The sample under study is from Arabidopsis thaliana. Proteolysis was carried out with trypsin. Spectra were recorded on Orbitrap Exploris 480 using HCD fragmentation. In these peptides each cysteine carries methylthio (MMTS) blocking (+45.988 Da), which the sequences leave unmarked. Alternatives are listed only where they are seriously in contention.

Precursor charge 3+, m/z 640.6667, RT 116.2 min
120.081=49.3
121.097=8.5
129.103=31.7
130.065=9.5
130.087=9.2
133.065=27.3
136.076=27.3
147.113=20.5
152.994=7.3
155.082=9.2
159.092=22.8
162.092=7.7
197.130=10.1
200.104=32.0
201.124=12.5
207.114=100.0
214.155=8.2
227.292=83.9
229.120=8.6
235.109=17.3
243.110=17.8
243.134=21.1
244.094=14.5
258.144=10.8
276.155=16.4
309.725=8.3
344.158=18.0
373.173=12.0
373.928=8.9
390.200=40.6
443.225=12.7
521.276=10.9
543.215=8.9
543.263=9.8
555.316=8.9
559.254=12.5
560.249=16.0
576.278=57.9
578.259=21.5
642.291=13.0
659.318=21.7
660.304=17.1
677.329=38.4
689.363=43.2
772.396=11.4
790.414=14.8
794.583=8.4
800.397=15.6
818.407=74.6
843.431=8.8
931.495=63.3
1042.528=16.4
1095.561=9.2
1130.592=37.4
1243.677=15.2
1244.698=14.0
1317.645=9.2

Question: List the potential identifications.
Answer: SFTNQVIAQLELWNEK [very high]

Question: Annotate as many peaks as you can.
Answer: Imm-F (120.081), y1-H2O (129.103), y1-NH3 (130.087), y1 (147.113), Imm-W (159.092), int. AQ (200.104), a2 (207.114), b2 (235.109), int. NQ (243.110), int. LE (243.134), int. NE (244.094), y2-H2O (258.144), y2 (276.155), int. TNQ (344.158), y3-NH3 (373.173), y3 (390.200), int. TNQV (443.225), y8-H2O++ (521.276), int. ELWN (543.263), y4-NH3 (559.254), b5-H2O (560.249), y4 (576.278), b5 (578.259), b6-H2O (659.318), b6-NH3 (660.304), b6 (677.329), y5 (689.363), b7-H2O (772.396), b7 (790.414), y6-H2O (800.397), y6 (818.407), y7 (931.495), y8-NH3 (1042.528), y9 (1130.592), y10 (1243.677)

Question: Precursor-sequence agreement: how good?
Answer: Taking 640.6669 as the calculated m/z, the error equals -0.3 ppm.

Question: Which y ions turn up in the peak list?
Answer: y1, y2, y3, y4, y5, y6, y7, y9 and y10.